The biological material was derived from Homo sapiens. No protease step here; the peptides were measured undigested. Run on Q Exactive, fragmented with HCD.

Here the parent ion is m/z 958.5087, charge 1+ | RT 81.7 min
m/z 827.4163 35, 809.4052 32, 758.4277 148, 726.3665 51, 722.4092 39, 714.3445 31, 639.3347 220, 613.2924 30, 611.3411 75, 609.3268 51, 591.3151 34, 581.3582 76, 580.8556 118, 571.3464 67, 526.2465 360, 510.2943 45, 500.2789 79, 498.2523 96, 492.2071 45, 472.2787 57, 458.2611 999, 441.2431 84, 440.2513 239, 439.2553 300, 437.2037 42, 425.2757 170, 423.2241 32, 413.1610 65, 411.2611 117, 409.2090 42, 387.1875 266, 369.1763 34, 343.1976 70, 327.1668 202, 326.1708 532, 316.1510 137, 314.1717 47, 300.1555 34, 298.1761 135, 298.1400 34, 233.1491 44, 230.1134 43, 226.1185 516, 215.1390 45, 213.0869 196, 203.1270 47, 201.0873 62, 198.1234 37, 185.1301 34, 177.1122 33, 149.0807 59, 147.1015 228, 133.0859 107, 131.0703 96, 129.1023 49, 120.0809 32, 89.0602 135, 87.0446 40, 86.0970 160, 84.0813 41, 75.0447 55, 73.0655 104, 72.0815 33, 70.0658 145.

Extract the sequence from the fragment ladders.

Neutral precursor mass: 957.501 Da, from m/z 958.5087 at charge 1+.

b ions in order from the N-terminus, measured from a proton (1.007):
b2 201.0873: +200.0800 = a gap, perhaps A + E, or C + P
b3 298.1400: +97.0527 = P
b4 413.1610: +115.0210 = D
b5 526.2465: +113.0855 = L/I
b6 639.3347: +113.0882 = L/I
b7 726.3665: +87.0318 = S
b8 827.4163: +101.0498 = T
Gap from the last b ion to MH+ - H2O: 113.08 = L/I

The steps fix <200.0800>PDLLSTL, where a mass stands for residues that they leave open. Any L could be I.

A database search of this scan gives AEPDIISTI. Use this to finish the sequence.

Gap 200.0800 -> AE (200.080)
Total: 957.502 Da calculated, 957.501 Da from the precursor.

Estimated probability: 99%
Peak annotations: y2 +TI (233.1491), y7 (758.4277), b2 +AE (201.0873), b3 +P (298.1400), b4 +D (413.1610), b5 +I (526.2465), b6 +I (639.3347), b7 +S (726.3665), b8 +T (827.4163), y2-H2O (215.1390), b8-H2O (809.4052), a5 (498.2523), a6 (611.3411), imm P (70.0658), imm L/I (86.0970)